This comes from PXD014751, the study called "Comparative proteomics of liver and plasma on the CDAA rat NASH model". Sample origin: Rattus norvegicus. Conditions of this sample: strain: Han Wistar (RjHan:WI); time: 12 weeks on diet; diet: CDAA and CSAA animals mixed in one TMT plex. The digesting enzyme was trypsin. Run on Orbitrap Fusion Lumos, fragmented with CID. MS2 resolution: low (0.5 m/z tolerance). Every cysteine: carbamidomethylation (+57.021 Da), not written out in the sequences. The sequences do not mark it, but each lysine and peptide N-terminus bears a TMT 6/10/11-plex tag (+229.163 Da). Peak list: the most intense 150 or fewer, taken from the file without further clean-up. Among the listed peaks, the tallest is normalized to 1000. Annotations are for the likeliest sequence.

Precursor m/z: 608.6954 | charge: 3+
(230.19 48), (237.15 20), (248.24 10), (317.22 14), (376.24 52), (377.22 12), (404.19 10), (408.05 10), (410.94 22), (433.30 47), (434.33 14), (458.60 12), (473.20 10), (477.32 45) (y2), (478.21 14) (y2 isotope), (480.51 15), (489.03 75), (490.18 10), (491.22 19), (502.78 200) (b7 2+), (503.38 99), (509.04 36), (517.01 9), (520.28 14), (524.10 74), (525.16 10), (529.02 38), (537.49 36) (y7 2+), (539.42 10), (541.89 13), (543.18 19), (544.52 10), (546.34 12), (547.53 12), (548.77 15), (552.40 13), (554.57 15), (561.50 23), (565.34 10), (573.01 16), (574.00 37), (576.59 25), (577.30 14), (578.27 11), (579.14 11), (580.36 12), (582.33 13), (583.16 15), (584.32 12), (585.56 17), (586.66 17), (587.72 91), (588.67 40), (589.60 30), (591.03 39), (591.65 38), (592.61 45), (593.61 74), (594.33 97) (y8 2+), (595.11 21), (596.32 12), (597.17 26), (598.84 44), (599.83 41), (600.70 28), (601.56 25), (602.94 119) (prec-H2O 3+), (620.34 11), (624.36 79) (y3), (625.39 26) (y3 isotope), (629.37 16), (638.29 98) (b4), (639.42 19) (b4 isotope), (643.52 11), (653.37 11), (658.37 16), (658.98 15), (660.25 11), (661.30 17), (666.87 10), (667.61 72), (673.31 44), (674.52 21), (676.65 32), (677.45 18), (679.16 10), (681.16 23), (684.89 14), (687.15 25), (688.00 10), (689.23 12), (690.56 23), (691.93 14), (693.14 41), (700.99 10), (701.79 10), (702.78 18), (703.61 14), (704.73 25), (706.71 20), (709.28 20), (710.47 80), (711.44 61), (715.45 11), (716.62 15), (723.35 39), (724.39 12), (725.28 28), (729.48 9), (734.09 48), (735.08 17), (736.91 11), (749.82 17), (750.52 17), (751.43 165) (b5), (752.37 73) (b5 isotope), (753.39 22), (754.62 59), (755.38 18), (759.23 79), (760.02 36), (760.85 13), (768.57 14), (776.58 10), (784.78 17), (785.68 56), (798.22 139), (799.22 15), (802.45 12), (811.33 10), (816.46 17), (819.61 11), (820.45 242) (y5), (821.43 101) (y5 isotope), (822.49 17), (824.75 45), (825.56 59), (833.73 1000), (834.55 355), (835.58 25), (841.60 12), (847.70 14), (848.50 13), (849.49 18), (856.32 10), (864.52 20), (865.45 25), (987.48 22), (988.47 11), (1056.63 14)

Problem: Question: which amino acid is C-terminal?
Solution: It is lysine (K).

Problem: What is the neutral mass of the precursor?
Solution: In daltons, 1823.064, from (m/z − 1.00728) × 3.

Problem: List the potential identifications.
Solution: SSSFLPRPVFTK
Conf.: 99%

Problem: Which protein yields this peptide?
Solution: Glutathione S-transferase (Gstm3, A6HUW7), residues 200 to 211.